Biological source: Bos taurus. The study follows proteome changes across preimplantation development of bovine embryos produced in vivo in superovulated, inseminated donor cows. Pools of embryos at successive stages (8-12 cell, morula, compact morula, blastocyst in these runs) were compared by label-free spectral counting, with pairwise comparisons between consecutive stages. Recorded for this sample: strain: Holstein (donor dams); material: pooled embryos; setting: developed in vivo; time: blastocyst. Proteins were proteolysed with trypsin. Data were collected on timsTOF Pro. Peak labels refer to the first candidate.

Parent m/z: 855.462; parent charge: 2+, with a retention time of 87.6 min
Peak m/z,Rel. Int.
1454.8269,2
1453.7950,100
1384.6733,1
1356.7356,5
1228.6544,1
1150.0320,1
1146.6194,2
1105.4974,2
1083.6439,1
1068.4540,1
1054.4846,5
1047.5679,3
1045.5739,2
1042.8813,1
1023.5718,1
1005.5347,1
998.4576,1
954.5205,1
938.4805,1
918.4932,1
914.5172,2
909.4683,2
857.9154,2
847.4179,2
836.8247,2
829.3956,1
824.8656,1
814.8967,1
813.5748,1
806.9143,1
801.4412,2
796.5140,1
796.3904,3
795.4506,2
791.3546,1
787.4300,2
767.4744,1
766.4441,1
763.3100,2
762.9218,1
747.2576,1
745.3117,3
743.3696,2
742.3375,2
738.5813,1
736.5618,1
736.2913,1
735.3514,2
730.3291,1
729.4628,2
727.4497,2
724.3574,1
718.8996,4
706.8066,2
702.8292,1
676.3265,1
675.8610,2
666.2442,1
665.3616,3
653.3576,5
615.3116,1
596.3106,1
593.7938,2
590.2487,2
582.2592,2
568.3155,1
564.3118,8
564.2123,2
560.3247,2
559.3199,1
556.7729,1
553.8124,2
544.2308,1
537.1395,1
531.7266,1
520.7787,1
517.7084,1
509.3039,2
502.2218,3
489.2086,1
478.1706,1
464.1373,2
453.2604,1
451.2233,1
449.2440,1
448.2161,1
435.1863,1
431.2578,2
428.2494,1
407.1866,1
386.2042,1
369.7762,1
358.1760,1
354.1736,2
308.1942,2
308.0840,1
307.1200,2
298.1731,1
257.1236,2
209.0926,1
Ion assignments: 431.2578 = y5 | 559.3199 = y7 | 801.4412 = y9 | 914.5172 = y10 | 1045.5739 = y11 | 1146.6194 = y12 | 1356.7356 = y14 | 1453.7950 = y15 | 762.9218 = y16++ | 257.1236 = b4 | 354.1736 = b5 | 451.2233 = b6 | 564.3118 = b7 | 665.3616 = b8 | 796.3904 = b9 | 909.4683 = b10 | 449.2440 = y10-NH3++ | 718.8996 = y15-NH3++ | 308.1942 = PPL internal
Leading candidate: GAGAPPLTMLLEGAAGVGK - 0.99
Modified residues: none | Formula: C75H128N20O23S | Theoretical neutral mass: 1708.9182 Da | Share of listed intensity explained: 53% | Bond coverage: 10 of 18 | Source protein: NLR family pyrin domain containing 13 (NLRP13, G3MYV6) | Species: Bos taurus | Measured neutral mass: 1708.909 Da | Stretches of unproven order: G1-G3, L11-E12, G13-A14, A15-K19